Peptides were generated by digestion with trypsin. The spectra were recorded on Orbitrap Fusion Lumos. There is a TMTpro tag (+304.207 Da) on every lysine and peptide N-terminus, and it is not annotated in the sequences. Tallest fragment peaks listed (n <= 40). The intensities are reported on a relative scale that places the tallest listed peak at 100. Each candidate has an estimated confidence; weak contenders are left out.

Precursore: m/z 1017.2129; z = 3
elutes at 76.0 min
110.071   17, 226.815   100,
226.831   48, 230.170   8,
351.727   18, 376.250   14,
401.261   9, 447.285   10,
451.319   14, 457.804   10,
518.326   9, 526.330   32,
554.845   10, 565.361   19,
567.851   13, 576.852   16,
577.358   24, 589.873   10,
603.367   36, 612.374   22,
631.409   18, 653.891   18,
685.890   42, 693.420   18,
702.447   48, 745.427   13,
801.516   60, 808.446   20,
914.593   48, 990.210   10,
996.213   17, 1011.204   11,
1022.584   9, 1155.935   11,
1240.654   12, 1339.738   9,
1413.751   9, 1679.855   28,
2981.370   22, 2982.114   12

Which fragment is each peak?
451.319 y1 | 565.361 y2 | 693.420 y3 | 808.446 y4 | 1022.584 y6 | 1240.654 y7 | 1679.855 y12 | 376.250 b1 | 447.285 b2 | 518.326 b3 | 631.409 b4 | 702.447 b5 | 801.516 b6 | 914.593 b7 | 526.330 b8 2+ | 576.852 b9 2+ | 612.374 b10 2+ | 685.890 b11 2+ | 567.851 b9-H2O 2+ | 603.367 b10-H2O 2+ | 1011.204 prec-H2O 3+ | 110.071 imm H

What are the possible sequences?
{"AAAIAVIHTAM(+15.99)PAGDVW(+31.99)TIDQNK": "90%"}

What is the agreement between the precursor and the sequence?
Theoretical m/z = 1017.2139, thus error = -1.0 ppm.

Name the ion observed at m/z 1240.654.
mz=1240.654; ion=y7; description=the last 7 residues (WTIDQNK), charge 1+

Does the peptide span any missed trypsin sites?
The peptide contains none.